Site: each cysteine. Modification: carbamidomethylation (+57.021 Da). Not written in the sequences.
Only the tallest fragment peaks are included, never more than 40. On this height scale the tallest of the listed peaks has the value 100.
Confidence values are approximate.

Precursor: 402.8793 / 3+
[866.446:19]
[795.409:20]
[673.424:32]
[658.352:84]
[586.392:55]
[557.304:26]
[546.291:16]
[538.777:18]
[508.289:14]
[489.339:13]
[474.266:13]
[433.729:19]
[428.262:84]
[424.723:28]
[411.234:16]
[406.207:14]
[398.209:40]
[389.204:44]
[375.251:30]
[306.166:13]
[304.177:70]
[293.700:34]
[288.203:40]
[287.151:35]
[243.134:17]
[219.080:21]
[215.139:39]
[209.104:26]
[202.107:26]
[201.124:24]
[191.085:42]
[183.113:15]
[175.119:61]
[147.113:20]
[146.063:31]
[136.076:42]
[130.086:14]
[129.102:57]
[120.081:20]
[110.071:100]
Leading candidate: KNNLDNGYIR
Estimated confidence: 90%
Mods: none
Elemental formula: C51H83N17O17
Calculated monoisotopic mass: 1205.6153 Da
Matched intensity: 12%
Backbone bonds with an ion: 3 of 9
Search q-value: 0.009
Observed mass: 1205.616 Da
Order taken from the database: K1-N6, G7-Y8
Ion assignments:
immonium Y: 136.076
y1: 175.119
y2: 288.203
y4: 508.289

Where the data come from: Peptides were produced with trypsin as the protease. Recorded with HCD fragmentation (instrument: Orbitrap Exploris 480).